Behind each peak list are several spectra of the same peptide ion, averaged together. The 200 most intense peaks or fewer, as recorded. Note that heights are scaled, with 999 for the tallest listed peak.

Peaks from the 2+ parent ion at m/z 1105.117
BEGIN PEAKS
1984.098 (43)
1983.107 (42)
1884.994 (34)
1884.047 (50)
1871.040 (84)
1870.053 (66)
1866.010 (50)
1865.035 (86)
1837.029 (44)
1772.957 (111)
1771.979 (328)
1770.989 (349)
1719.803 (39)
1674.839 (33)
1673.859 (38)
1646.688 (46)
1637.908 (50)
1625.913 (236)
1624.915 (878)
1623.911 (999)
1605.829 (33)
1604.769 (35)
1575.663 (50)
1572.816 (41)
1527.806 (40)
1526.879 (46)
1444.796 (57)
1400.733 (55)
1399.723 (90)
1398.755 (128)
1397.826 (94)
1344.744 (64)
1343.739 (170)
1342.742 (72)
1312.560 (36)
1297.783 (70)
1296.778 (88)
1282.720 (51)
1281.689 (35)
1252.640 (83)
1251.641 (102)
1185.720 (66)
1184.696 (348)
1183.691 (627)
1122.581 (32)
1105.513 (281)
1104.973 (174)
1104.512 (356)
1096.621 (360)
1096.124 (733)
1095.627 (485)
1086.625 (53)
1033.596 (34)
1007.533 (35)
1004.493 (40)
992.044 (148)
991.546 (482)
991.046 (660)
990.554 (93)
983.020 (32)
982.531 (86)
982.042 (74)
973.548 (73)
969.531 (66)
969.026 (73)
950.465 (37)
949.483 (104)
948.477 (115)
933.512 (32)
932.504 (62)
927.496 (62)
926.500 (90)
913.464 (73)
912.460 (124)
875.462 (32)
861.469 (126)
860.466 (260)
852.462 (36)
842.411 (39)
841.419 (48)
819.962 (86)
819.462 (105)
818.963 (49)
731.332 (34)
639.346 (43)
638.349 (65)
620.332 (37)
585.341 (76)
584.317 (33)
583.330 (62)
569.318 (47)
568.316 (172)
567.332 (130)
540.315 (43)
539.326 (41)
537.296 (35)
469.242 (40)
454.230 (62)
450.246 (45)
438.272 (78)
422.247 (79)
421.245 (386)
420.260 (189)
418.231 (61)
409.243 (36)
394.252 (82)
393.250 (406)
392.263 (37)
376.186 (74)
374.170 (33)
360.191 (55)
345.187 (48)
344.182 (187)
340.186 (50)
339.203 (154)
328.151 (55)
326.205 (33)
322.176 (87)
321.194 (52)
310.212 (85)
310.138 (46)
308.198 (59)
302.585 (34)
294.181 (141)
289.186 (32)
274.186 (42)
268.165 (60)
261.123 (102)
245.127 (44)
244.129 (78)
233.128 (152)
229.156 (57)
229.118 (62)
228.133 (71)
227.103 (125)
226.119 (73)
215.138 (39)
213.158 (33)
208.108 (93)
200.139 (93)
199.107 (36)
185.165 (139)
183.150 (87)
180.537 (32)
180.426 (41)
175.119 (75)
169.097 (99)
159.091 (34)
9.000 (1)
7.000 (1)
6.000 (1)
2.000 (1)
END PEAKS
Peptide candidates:
1. QPLVF(+0.98)PETLPLLPALEQFR: confident, 99%
PTMs: deamidation on F5
Monoisotopic mass: 2208.2194 Da
Intensity explained: 41%
Species: Escherichia coli
Marked peaks:
175.119	y(1)
450.246	y(3)
860.466	y(7)
973.548	y(8)
1086.625	y(9)
1183.691	y(10)
1296.778	y(11)
1397.826	y(12)
1526.879	y(13)
1623.911	y(14)
1871.040	y(16)
226.119	b(2)
339.203	b(3)
438.272	b(4)
208.108	b(2)-H2O
321.194	b(3)-H2O
420.260	b(4)-H2O
421.245	b(4)-NH3
568.316	b(5)-H2O
1870.053	b(17)-H2O
1096.124	p-H2O^2
310.138	internal PET-H2O
310.212	internal PLV
328.151	internal PET
344.182	internal ETL
345.187	internal VF(+0.98)P
422.247	b(4)-NH3 13C
569.318	b(5)-H2O 13C
861.469	y(7) 13C
1096.621	p-H2O^2 13C
1184.696	y(10) 13C
1297.783	y(11) 13C
1624.915	y(14) 13C
1625.913	y(14) 13C2

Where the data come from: This sample is of Escherichia coli origin. Which fragmentation method? HCD.